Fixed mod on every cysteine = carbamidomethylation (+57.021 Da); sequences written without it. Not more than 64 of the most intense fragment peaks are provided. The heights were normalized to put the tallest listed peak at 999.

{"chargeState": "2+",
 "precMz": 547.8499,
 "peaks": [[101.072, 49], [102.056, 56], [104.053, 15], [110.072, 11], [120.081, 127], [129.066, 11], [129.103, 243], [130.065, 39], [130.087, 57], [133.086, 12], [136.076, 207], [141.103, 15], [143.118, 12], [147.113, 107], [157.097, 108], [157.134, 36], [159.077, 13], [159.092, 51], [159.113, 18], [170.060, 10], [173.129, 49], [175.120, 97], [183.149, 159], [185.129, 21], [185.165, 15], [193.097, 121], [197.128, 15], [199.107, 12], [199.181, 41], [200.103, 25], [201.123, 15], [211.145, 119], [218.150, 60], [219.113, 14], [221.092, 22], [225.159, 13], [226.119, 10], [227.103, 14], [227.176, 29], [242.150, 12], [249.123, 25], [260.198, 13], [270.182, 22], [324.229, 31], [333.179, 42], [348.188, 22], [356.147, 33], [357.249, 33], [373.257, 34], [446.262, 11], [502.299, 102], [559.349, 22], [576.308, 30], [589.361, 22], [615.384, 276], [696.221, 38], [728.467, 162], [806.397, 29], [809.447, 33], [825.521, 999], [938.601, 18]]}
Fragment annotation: y1 = 175.120, y3 = 373.257, y4 = 502.299, y5 = 615.384, y6 = 728.467, y7 = 825.521, y8 = 938.601, b2 = 157.097, b3 = 270.182, a2 = 129.103, internal LP-CO = 183.149, internal LL-CO = 199.181, internal LP = 211.145, internal LL = 227.176, internal LPL = 324.229, immonium E = 102.056
Best hit: GVLPLLEVVR
Chance of being right: 99%
Close rivals: none close
Modified residues: none
Formula: C51H91N13O13
Calculated monoisotopic mass: 1093.6859 Da
Precursor error: -0.6 ppm
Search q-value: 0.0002
Source protein: Calpain-like cysteine peptidase, putative (Tb06.2N9.670, Q584X4)
Residues: 57-66
Protein's organism: Trypanosoma brucei

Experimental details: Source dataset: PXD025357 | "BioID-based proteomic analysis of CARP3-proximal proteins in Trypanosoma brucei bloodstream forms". Derived from Trypanosoma brucei. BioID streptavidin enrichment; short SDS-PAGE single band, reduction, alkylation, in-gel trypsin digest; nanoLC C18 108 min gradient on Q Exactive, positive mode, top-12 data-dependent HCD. Sample conditions: material: cells; time: bloodstream form. Digestion: trypsin. Tandem mass spectra were obtained on Q Exactive. Where isotope peaks gave a fragment's charge, it was converted to its singly charged m/z.